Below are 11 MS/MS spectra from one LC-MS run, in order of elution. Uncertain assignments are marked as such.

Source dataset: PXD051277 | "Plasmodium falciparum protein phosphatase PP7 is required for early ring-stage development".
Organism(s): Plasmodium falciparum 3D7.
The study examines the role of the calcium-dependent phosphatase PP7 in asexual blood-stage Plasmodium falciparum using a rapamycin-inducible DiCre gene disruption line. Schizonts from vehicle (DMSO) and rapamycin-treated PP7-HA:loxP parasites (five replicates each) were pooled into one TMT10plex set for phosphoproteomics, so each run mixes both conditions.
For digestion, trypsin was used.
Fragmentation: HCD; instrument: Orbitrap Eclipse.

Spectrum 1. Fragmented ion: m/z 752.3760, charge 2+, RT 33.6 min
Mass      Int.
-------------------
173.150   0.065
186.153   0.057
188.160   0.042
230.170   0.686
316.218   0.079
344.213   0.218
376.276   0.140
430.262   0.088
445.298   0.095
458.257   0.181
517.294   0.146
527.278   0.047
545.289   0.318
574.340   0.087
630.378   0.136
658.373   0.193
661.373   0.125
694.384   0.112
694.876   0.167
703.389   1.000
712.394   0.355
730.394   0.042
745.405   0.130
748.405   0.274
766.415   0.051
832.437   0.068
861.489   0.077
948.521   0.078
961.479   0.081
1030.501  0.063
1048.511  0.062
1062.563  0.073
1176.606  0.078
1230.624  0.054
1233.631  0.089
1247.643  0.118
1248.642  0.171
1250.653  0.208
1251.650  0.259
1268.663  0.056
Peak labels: [(703.389, "parent-H3PO4^2"), (230.170, "cleaved tag"), (545.289, "b3"), (748.405, "y5-H3PO4"), (344.213, "b1"), (658.373, "b4"), (458.257, "b2"), (517.294, "a3"), (376.276, "y1"), (630.378, "a4"), (745.405, "b5"), (661.373, "y4-H3PO4"), (445.298, "y2-H3PO4"), (430.262, "a2"), (574.340, "y3-H3PO4"), (961.479, "b7"), (316.218, "a1"), (948.521, "y7-H3PO4"), (861.489, "y6-H3PO4"), (1062.563, "y8-H3PO4"), (832.437, "b6"), (1030.501, "b8-H3PO4"), (527.278, "b3-H2O")]
Likeliest peptide: [TMT6plex]-NNSISSES[Phospho]K[TMT6plex]
Confidence: 0.99
Other possibilities: none found

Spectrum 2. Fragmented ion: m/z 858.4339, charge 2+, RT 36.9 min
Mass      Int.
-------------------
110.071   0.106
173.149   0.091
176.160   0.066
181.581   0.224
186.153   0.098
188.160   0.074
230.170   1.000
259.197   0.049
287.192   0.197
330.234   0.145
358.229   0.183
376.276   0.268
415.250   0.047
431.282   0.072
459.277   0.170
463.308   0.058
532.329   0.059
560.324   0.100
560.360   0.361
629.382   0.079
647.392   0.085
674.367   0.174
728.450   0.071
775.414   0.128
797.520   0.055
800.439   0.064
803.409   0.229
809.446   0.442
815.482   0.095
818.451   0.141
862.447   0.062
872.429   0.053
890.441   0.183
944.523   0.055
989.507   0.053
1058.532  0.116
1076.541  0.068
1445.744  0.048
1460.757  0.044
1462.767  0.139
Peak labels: [(230.170, "cleaved tag"), (809.446, "parent-H3PO4^2"), (560.360, "y3"), (376.276, "y1"), (803.409, "b6"), (287.192, "b1"), (890.441, "b7"), (358.229, "b2"), (674.367, "b5"), (459.277, "b3"), (330.234, "a2"), (775.414, "a6"), (1058.532, "b9-H3PO4"), (560.324, "b4"), (815.482, "y6-H3PO4"), (629.382, "y4-H3PO4"), (431.282, "a3"), (728.450, "y5-H3PO4"), (862.447, "a7"), (532.329, "a4"), (463.308, "y2"), (944.523, "y7-H3PO4"), (872.429, "b7-H2O"), (989.507, "b8"), (259.197, "a1")]
Likeliest peptide: [TMT6plex]-GATTNESVS[Phospho]PSK[TMT6plex]
Confidence: 0.99
Other possibilities: none found

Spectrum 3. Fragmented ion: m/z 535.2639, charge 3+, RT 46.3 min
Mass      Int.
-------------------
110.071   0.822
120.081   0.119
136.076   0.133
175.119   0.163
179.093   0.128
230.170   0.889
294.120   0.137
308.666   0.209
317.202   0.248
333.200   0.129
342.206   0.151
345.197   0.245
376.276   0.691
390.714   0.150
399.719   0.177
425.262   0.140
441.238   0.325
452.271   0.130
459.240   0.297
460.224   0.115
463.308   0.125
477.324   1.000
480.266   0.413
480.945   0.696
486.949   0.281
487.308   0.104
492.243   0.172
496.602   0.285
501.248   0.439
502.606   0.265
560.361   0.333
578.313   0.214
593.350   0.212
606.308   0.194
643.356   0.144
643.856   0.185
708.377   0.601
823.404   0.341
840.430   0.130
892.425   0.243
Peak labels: [(477.324, "y2"), (230.170, "cleaved tag"), (110.071, "H immonium"), (376.276, "y1"), (708.377, "b4"), (480.266, "b2"), (823.404, "b5"), (502.606, "parent-H3PO4^3"), (317.202, "b1"), (892.425, "b6-H3PO4"), (593.350, "b3"), (399.719, "y5-H3PO4^2"), (342.206, "y4-H3PO4^2"), (136.076, "Y immonium"), (452.271, "a2")]
Likeliest peptide: [TMT6plex]-SYLDDS[Phospho]HTK[TMT6plex]
Confidence: 0.99
Other possibilities: none found

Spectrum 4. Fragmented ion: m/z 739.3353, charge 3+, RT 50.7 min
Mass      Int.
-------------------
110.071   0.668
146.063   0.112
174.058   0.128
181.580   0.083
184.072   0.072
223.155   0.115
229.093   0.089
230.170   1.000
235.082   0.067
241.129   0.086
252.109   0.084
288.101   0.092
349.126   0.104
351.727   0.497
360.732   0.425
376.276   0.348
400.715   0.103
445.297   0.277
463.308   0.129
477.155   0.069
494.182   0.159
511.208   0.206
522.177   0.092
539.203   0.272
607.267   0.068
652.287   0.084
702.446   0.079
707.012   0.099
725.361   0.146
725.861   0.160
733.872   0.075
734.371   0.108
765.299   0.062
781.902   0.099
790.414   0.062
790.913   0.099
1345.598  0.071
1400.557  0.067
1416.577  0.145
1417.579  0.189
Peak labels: [(230.170, "cleaved tag"), (110.071, "H immonium"), (351.727, "y4-H3PO4^2"), (376.276, "y1"), (445.297, "y2-H2O"), (539.203, "b4"), (511.208, "a4"), (1417.579, "b11 13C"), (1416.577, "b11"), (463.308, "y2"), (174.058, "b1"), (223.155, "y2-H2O^2"), (146.063, "a1"), (734.371, "y10-H3PO4^2 13C"), (400.715, "y4^2"), (790.913, "y11-H3PO4^2 13C"), (288.101, "b2"), (522.177, "b4-NH3"), (229.093, "int. NN"), (652.287, "b5"), (252.109, "int. NH"), (702.446, "y4-H3PO4"), (733.872, "y10-H3PO4^2"), (790.414, "y11-H3PO4^2")]
Likeliest peptide: [Acetyl]-MNNHIC[Carbamidomethyl]AFRDDT[Phospho]RSK[TMT6plex]
Confidence: 0.75
Other possibilities: [Acetyl]-MNNHIC[Carbamidomethyl]AFRDDTRS[Phospho]K[TMT6plex], probability 0.25

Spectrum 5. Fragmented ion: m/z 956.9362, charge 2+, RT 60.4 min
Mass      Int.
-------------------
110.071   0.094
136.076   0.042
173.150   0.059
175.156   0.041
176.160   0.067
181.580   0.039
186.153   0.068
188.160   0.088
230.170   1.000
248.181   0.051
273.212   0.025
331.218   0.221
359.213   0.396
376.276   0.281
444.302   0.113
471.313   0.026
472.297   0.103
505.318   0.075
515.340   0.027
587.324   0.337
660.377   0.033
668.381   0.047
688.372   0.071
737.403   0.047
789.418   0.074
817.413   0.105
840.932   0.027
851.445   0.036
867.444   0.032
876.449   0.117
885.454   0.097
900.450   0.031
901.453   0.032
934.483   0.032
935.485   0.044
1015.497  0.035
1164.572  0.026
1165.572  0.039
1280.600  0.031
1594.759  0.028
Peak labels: [(230.170, "cleaved tag"), (359.213, "b1"), (587.324, "b3"), (376.276, "y1"), (331.218, "a1"), (444.302, "a2"), (817.413, "b5"), (472.297, "b2"), (505.318, "y2"), (789.418, "a5"), (688.372, "b4"), (668.381, "y3"), (737.403, "y4-H3PO4"), (136.076, "Y immonium"), (851.445, "y5-H3PO4"), (660.377, "a4"), (901.453, "b6-CH4SO 13C"), (900.450, "b6-CH4SO")]
Likeliest peptide: [TMT6plex]-EIDTEM[Oxidation]NS[Phospho]YEK[TMT6plex]
Confidence: 0.99
Other possibilities: none found

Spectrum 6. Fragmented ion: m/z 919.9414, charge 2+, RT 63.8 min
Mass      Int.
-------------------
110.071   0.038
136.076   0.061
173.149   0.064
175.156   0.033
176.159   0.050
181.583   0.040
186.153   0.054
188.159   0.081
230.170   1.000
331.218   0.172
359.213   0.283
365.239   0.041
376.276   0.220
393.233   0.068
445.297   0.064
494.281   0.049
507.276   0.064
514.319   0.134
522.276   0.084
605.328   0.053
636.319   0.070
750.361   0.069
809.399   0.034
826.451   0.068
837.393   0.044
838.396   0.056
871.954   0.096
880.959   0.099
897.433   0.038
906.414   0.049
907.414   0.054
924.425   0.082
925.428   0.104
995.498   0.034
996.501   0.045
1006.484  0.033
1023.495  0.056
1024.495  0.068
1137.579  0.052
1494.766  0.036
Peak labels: [(230.170, "cleaved tag"), (359.213, "b1"), (376.276, "y1"), (331.218, "a1"), (522.276, "b2"), (924.425, "b6"), (636.319, "b3"), (750.361, "b4"), (1024.495, "b7 13C"), (445.297, "y2-H3PO4"), (136.076, "Y immonium"), (1023.495, "b7"), (907.414, "b6-H2O 13C"), (605.328, "y3-H3PO4"), (906.414, "b6-H2O"), (494.281, "a2"), (837.393, "b5"), (809.399, "a5"), (995.498, "a7")]
Likeliest peptide: [TMT6plex]-EYNNSSVLC[Carbamidomethyl]S[Phospho]K[TMT6plex]
Confidence: 0.99
Other possibilities: none found

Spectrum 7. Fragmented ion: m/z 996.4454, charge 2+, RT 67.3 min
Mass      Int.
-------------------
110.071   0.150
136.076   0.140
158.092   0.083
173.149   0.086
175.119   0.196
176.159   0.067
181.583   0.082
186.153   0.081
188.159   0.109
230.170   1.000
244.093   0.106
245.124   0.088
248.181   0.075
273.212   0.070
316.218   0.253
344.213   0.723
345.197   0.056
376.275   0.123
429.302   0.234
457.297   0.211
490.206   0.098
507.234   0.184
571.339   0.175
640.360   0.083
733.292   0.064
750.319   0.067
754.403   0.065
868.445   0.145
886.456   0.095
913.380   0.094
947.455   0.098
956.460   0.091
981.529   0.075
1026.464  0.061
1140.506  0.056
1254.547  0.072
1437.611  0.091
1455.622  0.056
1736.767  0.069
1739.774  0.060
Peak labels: [(230.170, "cleaved tag"), (344.213, "b1"), (316.218, "a1"), (429.302, "a2"), (457.297, "b2"), (175.119, "y1"), (507.234, "y4"), (571.339, "b3"), (868.445, "b6-H3PO4"), (136.076, "Y immonium"), (244.093, "int. NE"), (490.206, "y4-NH3"), (947.455, "parent-H3PO4^2"), (913.380, "y7"), (1437.611, "y12-H3PO4"), (245.124, "y2-NH3"), (158.092, "y1-NH3"), (640.360, "b4-H3PO4"), (981.529, "b7-H3PO4"), (1254.547, "y10"), (750.319, "y6"), (754.403, "b5-H3PO4"), (733.292, "y6-NH3"), (1026.464, "y8"), (1140.506, "y9")]
Likeliest peptide: [TMT6plex]-NINS[Phospho]NNLYNENMSR
Confidence: 0.99
Other possibilities: none found

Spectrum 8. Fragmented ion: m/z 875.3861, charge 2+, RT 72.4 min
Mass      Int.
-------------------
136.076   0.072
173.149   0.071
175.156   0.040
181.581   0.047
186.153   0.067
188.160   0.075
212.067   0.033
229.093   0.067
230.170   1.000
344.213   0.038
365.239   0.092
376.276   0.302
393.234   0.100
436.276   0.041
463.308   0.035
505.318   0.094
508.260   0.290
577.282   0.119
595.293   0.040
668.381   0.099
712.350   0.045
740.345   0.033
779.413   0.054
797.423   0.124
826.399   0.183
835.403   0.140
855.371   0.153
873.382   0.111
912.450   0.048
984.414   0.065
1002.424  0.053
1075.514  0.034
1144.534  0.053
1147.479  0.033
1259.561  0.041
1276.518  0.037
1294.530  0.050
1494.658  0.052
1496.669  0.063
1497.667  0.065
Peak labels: [(230.170, "cleaved tag"), (376.276, "y1"), (508.260, "b2"), (826.399, "parent-H3PO4^2"), (855.371, "b5-H3PO4"), (797.423, "y4"), (577.282, "b3-H3PO4"), (393.234, "b1"), (668.381, "y3"), (505.318, "y2"), (365.239, "a1"), (136.076, "Y immonium"), (984.414, "b6-H3PO4"), (779.413, "y4-H2O"), (1144.534, "y7-H3PO4"), (912.450, "y5"), (1259.561, "y8-H3PO4"), (1276.518, "b8-H3PO4"), (1075.514, "y6"), (740.345, "b4-H3PO4"), (1147.479, "b7-H3PO4")]
Likeliest peptide: [TMT6plex]-YDS[Phospho]YDEYEK[TMT6plex]
Confidence: 0.99
Other possibilities: none found

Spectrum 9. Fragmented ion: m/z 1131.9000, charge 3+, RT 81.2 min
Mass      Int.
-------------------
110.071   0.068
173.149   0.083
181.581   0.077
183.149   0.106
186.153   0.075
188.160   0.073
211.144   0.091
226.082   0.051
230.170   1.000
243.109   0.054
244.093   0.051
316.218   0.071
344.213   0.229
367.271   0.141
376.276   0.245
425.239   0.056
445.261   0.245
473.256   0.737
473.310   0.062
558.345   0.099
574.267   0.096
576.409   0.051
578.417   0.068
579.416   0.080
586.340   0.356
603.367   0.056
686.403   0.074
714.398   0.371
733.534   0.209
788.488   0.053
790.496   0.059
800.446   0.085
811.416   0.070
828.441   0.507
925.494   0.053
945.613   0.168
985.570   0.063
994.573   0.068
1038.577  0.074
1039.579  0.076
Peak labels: [(230.170, "cleaved tag"), (473.256, "b2"), (828.441, "b5"), (714.398, "b4"), (586.340, "b3"), (445.261, "a2"), (376.276, "y1"), (344.213, "b1"), (733.534, "y2"), (945.613, "y4"), (367.271, "y2^2"), (183.149, "int. PL-CO"), (558.345, "a3"), (211.144, "int. PL"), (800.446, "a5"), (1039.579, "b7 13C"), (686.403, "a4"), (1038.577, "b7"), (316.218, "a1"), (811.416, "b5-NH3"), (473.310, "y4^2"), (425.239, "int. PLVD"), (243.109, "int. QN"), (925.494, "b6"), (226.082, "int. NE-H2O"), (244.093, "int. NE")]
Likeliest peptide: [TMT6plex]-NEIQNPLVDNEAADS[Phospho]TADQNPDK[TMT6plex]K[TMT6plex]
Confidence: 0.60
Other possibilities: [TMT6plex]-NEIQNPLVDNEAADST[Phospho]ADQNPDK[TMT6plex]K[TMT6plex], probability 0.30

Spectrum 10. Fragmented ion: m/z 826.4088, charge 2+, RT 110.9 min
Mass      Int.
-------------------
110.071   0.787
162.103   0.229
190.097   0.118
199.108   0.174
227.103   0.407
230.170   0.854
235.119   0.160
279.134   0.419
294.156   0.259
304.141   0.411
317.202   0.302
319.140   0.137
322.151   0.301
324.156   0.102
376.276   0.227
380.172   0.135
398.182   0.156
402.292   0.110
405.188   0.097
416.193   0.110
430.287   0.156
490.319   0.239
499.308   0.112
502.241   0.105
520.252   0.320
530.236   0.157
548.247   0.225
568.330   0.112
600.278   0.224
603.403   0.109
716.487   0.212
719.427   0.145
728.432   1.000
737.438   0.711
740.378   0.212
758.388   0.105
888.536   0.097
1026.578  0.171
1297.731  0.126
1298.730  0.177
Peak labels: [(230.170, "cleaved tag"), (317.202, "b1"), (490.319, "y2"), (376.276, "y1"), (716.487, "y4"), (430.287, "b2"), (499.308, "b3-H3PO4"), (402.292, "a2"), (603.403, "y3"), (888.536, "y6")]
Likeliest peptide: [TMT6plex]-SIS[Phospho]S[Phospho]GDLLNK[TMT6plex]
Confidence: 0.99
Other possibilities: none found

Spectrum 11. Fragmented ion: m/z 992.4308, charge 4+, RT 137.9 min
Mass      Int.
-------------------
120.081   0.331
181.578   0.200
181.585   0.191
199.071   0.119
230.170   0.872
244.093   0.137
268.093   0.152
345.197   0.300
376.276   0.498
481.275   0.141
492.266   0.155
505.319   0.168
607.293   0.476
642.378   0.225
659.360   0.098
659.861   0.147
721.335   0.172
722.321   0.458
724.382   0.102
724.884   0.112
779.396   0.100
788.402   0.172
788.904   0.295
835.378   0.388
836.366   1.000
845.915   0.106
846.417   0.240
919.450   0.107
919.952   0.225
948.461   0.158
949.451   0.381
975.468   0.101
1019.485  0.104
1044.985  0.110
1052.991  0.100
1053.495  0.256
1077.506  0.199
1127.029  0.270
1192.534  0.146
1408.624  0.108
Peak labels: [(230.170, "cleaved tag"), (376.276, "y1"), (607.293, "b3"), (835.378, "b5"), (120.081, "F immonium"), (345.197, "b1"), (788.904, "y10^2 13C"), (919.952, "y12^2 13C"), (642.378, "y3"), (721.335, "b4"), (788.402, "y10^2"), (505.319, "y2"), (948.461, "b6"), (492.266, "b2"), (659.861, "y8^2 13C"), (481.275, "y5^2"), (919.450, "y12^2"), (845.915, "y11^2"), (779.396, "y10-H2O^2"), (659.360, "y8^2")]
Likeliest peptide: [TMT6plex]-DFDNNIQDT[Phospho]NLFS[Phospho]SEFDEELNEYRHEK[TMT6plex]
Confidence: 0.35
Other possibilities: [TMT6plex]-DFDNNIQDT[Phospho]NLFSS[Phospho]EFDEELNEYRHEK[TMT6plex], probability 0.30; [TMT6plex]-DFDNNIQDTNLFS[Phospho]S[Phospho]EFDEELNEYRHEK[TMT6plex], probability 0.30